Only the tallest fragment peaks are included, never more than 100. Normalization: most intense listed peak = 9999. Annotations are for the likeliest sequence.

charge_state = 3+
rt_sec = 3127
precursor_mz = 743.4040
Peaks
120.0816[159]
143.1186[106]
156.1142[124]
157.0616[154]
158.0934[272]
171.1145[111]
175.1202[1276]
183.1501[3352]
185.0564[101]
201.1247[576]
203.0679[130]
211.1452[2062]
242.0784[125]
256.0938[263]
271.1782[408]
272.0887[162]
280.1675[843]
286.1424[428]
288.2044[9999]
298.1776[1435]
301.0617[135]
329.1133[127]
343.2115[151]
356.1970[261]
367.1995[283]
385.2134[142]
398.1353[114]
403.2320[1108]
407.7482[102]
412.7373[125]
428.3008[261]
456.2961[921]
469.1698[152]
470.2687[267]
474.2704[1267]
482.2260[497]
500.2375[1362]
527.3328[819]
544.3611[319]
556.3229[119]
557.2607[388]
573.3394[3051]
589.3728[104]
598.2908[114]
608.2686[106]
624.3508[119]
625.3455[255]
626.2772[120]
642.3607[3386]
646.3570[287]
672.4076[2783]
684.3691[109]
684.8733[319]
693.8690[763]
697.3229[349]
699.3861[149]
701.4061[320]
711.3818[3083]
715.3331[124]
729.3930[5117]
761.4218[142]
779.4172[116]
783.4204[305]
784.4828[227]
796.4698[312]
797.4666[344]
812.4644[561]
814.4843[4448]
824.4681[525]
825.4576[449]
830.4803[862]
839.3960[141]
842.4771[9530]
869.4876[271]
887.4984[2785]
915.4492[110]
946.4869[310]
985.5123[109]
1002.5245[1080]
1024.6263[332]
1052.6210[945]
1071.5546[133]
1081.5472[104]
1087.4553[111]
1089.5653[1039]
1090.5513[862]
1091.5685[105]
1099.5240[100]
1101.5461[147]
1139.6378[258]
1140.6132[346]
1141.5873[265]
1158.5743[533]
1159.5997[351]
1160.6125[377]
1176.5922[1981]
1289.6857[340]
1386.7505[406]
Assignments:
m/z 175.1202: y1
m/z 288.2044: y2
m/z 403.2320: y3
m/z 474.2704: y4
m/z 573.3394: y5
m/z 672.4076: y6
m/z 830.4803: y8
m/z 887.4984: y9
m/z 1002.5245: y10
m/z 1089.5653: y11
m/z 1176.5922: y12
m/z 1289.6857: y13
m/z 693.8690: y14^2
m/z 343.2115: b3
m/z 456.2961: b4
m/z 527.3328: b5
m/z 642.3607: b6
m/z 729.3930: b7
m/z 842.4771: b8
m/z 470.2687: b9^2
m/z 1052.6210: b10
m/z 1139.6378: b11
m/z 158.0934: y1-17
m/z 271.1782: y2-17
m/z 812.4644: y8-18
m/z 869.4876: y9-18
m/z 1071.5546: y11-18
m/z 1158.5743: y12-18
m/z 624.3508: b6-18
m/z 711.3818: b7-18
m/z 356.1970: b7-18^2
m/z 824.4681: b8-18
m/z 825.4576: b8-17
m/z 412.7373: b8-18^2
m/z 428.3008: a4
m/z 814.4843: a8
m/z 1024.6263: a10
m/z 143.1186: internal AV-28
m/z 171.1145: internal AV
m/z 183.1501: internal IP-28
m/z 185.0564: internal DS-18
m/z 201.1247: internal SI
m/z 203.0679: internal DS
m/z 211.1452: internal IP
m/z 280.1675: internal SIP-18
m/z 286.1424: internal VAD
m/z 298.1776: internal SIP
m/z 385.2134: internal PLSS
m/z 500.2375: internal PLSSD
m/z 557.2607: internal PLSSDG
Peptide call: RSVIADSIPLSSDGSAVVADLR
Estimated confidence: almost certain, 99%
Lower-ranked matches: none
PTMs: none
Calculated monoisotopic mass: 2227.1808 Da
Intensity explained: 87%
Protein: Small RNA 2'-O-methyltransferase (HENMT1, Q5T8I9)
Protein's organism: Homo sapiens
Residues the ladder does not order: R1-V3, S15-A16

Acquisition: This one is from Homo sapiens. Fragmented using HCD.